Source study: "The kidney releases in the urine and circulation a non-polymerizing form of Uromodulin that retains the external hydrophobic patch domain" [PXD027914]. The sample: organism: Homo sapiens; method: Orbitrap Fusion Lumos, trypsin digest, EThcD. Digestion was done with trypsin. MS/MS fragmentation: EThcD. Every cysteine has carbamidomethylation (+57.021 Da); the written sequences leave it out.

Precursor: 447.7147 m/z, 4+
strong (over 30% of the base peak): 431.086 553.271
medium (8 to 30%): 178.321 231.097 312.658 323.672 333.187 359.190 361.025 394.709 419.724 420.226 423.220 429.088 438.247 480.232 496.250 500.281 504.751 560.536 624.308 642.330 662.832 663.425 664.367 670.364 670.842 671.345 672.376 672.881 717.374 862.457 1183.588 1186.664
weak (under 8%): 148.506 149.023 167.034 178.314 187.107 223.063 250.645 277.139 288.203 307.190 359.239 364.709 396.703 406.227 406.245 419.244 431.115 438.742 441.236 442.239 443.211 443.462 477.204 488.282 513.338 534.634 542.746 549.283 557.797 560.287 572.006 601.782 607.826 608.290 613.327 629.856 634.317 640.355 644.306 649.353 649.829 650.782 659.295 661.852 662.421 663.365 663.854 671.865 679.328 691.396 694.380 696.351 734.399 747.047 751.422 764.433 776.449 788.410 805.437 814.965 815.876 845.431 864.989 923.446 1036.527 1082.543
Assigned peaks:
y2: 288.203
y3: 359.239
p-H2O++++: 443.211
p-H2O++++ isotope: 443.462
b12+++: 477.204
y4: 488.282
b9++: 542.746
c10++: 601.782
z11++: 644.306
b11++: 650.782
c11++: 659.295
c14++: 815.876
Assignment: FEAHHGIEYTDEALR
Confidence: strong, 90%
Alternatives: none found
Modifications: none | Elemental formula: C79H114N22O26 | Calculated monoisotopic mass: 1786.8275 Da | Mass error: +1.2 ppm | Bonds covered: 7 of 14 | Measured neutral mass: 1786.830 Da | Order not shown by the fragments: F1-H4, H5-Y9
Likely co-fragmented peptide: KCLFPAAGYGTR (3+), giving y3 333.187, y4 496.250, b4 549.283, y5 553.271, y6 624.308, b6 717.374, b7 788.410, b8 845.431